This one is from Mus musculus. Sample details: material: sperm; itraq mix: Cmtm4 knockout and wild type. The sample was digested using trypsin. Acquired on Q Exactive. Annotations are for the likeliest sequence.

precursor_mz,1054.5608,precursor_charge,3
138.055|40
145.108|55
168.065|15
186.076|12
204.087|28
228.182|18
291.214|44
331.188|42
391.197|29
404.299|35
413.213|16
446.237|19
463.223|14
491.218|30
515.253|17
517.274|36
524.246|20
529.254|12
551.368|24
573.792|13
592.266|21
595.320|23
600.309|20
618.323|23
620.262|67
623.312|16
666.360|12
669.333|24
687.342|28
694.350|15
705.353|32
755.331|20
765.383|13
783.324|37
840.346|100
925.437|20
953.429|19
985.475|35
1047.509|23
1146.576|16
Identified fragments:
m/z 985.475: y11
m/z 446.237: b3
m/z 517.274: b4
m/z 618.323: b5
m/z 705.353: b6
m/z 1047.509: b10
m/z 1146.576: b11
m/z 600.309: b5-H2O
m/z 687.342: b6-H2O
m/z 524.246: internal PPGSGQ
m/z 145.108: whole tag
Call: [iTRAQ4plex]-AETATSPTSGVISLAATTTK[iTRAQ4plex]PPGSGQVAAAM, 60% or other, 40%